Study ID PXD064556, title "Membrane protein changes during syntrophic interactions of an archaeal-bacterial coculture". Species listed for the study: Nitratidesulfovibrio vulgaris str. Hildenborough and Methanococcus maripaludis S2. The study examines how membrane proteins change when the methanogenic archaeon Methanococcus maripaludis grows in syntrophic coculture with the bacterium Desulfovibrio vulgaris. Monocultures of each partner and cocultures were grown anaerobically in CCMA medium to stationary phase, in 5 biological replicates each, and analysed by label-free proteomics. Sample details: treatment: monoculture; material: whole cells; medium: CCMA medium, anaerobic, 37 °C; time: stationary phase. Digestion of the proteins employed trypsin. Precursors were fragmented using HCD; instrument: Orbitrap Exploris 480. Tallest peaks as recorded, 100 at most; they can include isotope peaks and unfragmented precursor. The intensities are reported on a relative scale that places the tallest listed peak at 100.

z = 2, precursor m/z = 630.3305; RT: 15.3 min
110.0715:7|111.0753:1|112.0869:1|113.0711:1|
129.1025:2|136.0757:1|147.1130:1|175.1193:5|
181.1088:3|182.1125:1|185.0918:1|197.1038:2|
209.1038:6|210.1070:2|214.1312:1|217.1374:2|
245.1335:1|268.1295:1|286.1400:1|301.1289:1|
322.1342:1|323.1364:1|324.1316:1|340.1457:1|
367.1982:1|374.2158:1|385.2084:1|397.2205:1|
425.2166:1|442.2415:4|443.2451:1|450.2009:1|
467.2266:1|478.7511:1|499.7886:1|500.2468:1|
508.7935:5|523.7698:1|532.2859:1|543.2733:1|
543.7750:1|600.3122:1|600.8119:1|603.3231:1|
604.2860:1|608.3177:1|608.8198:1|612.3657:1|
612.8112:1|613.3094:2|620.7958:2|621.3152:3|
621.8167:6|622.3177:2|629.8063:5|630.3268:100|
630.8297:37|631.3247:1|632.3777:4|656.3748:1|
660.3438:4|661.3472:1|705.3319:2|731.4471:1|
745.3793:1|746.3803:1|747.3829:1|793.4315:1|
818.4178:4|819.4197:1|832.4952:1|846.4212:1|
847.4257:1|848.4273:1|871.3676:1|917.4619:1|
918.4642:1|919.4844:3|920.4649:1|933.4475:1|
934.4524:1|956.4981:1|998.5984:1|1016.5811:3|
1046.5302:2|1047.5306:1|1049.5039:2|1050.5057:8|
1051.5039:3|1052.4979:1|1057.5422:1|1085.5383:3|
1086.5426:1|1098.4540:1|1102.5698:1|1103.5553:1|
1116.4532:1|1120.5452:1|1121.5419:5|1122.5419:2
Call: GRLDITHYER
Conf.: 0.99
Modifications: none
Calculated mass: 1258.6418 Da
Error: +3.7 ppm
Share of listed intensity explained: 67%
Bond coverage: 8 of 9
Organism: Methanococcus maripaludis
Observed mass: 1258.646 Da
Peak assignments: 110.0715 is imm. H, 111.0753 is imm. H isotope, 112.0869 is imm. R-NH3, 136.0757 is imm. Y, 175.1193 is y1, 197.1038 is b2-NH3, 214.1312 is b2, 397.2205 is b7^2+, 425.2166 is b4-NH3, 442.2415 is b4, 443.2451 is b4 isotope, 450.2009 is y3-NH3, 467.2266 is y3, 478.7511 is b8^2+, 523.7698 is y8^2+, 543.2733 is b9^2+, 543.7750 is b9^2+ isotope, 604.2860 is y4, 621.8167 is prec-NH3^2+, 622.3177 is prec-NH3^2+ isotope, 630.3268 is prec^2+, 630.8297 is prec^2+ isotope, 656.3748 is b6, 705.3319 is y5, 793.4315 is b7, 818.4178 is y6, 819.4197 is y6 isotope, 933.4475 is y7, 934.4524 is y7 isotope, 956.4981 is b8, 1046.5302 is y8, 1047.5306 is y8 isotope, 1057.5422 is a9, 1085.5383 is b9, 1086.5426 is b9 isotope
Probably co-isolated: MIPSTVPPKYK (2+, m/z 630.86): 147.1130 is y1, 245.1335 is b2, 632.3777 is y5, 731.4471 is y6, 832.4952 is y7, 1016.5811 is y9